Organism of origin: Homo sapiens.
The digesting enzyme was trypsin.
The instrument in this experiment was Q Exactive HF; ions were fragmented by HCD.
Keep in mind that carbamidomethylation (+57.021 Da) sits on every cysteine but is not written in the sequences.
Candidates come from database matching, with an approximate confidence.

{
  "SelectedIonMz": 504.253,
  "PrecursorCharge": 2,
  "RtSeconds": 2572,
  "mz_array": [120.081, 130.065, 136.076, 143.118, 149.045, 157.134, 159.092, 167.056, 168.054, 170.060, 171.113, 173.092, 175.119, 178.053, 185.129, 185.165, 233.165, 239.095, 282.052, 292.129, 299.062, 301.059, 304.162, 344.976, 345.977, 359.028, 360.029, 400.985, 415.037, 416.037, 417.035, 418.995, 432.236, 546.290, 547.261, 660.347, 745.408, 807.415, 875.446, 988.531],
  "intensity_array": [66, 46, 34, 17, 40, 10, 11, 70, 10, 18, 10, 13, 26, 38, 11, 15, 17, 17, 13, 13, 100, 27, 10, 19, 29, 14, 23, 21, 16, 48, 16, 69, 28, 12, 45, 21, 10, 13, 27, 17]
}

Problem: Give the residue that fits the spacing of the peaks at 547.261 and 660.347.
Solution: Peak-to-peak difference 113.086; matches leucine or isoleucine (L/I), residue mass 113.084.

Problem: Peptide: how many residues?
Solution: Number of residues: 8.

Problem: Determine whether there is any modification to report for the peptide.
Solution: Negative.

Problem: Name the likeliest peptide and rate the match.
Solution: EAFIDWAR (99%)

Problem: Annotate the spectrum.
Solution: 120.081 -> F immonium, 159.092 -> W immonium, 173.092 -> a2, 175.119 -> y1, 432.236 -> y3, 547.261 -> y4, 660.347 -> y5, 807.415 -> y6

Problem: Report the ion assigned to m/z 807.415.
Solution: m/z 807.415 is due to y6, that is, the last 6 residues (FIDWAR), charge 1+.

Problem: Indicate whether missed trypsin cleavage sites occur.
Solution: No missed cleavages.

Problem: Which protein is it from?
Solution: ERO1-like protein beta (ERO1B, Q86YB8), residues 149 to 156.

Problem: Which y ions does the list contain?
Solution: y1, y3, y4, y5 and y6.